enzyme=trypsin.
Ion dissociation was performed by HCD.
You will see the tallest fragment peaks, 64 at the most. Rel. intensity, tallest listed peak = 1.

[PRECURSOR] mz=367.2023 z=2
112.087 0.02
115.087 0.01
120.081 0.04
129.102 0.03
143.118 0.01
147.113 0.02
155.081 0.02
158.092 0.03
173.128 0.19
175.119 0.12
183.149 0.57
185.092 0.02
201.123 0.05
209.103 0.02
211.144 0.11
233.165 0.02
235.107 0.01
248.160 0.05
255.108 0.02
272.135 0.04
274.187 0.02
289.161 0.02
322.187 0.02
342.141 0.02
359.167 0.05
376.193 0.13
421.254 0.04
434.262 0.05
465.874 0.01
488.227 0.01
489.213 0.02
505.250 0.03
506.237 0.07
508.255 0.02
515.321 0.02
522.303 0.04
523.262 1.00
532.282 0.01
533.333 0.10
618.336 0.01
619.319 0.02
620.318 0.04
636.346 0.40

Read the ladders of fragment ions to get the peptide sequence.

The 2+ precursor ion, m/z 367.2023, has neutral mass 732.390 Da.

Starting from water plus a proton (19.018), the y series reads from the C-terminus:
y1 175.119: +156.101 = R
y2 289.161: +114.042 = N
y3 376.193: +87.032 = S
y4 523.262: +147.069 = F
y5 636.346: +113.084 = L/I
MH+ - last y ion: 97.05 = P

Match: PIFSNR, calculated mass 732.392 Da. Telling L from I takes more than these masses.

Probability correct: 99%
Fragment annotation:
| m/z | ion |
|---|---|
| 523.262 | y4 |
| 183.149 | a2 |
| 636.346 | y5 |
| 376.193 | y3 |
| 175.119 | y1 |
| 211.144 | b2 |
| 506.237 | y4-NH3 |
| 359.167 | y3-NH3 |
| 272.135 | y2-NH3 |
| 120.081 | imm(F) |
| 505.250 | y4-H2O |
| 158.092 | y1-NH3 |
| 619.319 | y5-NH3 |
| 289.161 | y2 |
| 112.087 | imm(R-NH3) |
| 618.336 | y5-H2O |
| 235.107 | internal FS |